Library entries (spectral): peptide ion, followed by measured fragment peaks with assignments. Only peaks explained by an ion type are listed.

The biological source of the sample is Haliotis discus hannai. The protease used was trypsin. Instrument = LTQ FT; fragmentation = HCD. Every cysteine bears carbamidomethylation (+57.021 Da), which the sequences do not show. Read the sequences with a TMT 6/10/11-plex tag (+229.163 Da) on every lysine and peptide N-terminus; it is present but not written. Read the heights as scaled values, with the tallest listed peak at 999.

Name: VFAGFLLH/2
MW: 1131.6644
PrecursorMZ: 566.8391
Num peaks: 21
120.081 177 imm. F
156.077 999 y(1)
230.170 331 cleaved tag
251.150 70 y(2)-H2O
269.160 113 y(2)
276.134 25 int(FAG)
301.243 121 a(1)
318.181 11 int(GFL)
329.238 254 b(1)
382.245 12 y(3)
448.312 26 a(2)
476.306 167 b(2)
519.349 32 a(3)
547.343 160 b(3)
557.837 11 p-H2O++
604.365 608 b(4)
723.438 401 a(5)
751.433 638 b(5)
836.521 61 a(6)
864.517 169 b(6)
977.595 20 b(7)
Chance of being right: 0.99

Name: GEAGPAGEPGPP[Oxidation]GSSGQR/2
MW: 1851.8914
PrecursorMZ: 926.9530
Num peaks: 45
155.081 24 int(GP)
171.076 24 int(P[Oxidation]G)
175.119 157 y(1)
226.118 22 int(AGP)
230.170 247 cleaved tag
259.196 44 a(1)
287.191 152 b(1)
355.161 26 int(EAGP)
360.198 45 y(3)
388.238 200 a(2)
416.233 585 b(2)
422.203 29 int(PGPP[Oxidation]G)
447.230 51 y(4)
459.276 144 a(3)
487.271 356 b(3)
516.297 27 a(4)
534.263 38 y(5)
544.292 363 b(4)
591.284 39 y(6)
641.344 54 b(5)
684.386 147 a(6)
694.371 26 b(6)-H2O
704.330 42 y(7)
712.381 211 b(6)
769.403 242 b(7)
784.356 94 y(8)-NH3
801.383 158 y(8)
841.382 27 y(9)-NH3
858.404 47 y(9)
870.451 259 a(8)
898.445 712 b(8)
917.945 97 p-H2O++
918.447 122 p-H2O++ isotope
937.446 37 y(10)-H2O
938.432 123 y(10)-NH3
955.457 999 y(10)
995.500 25 b(9)
1052.519 143 b(10)
1084.496 36 y(11)
1141.523 123 y(12)
1212.561 33 y(13)
1309.613 150 y(14)
1366.633 179 y(15)
1437.668 158 y(16)
1566.719 24 y(17)
Chance of being right: 0.90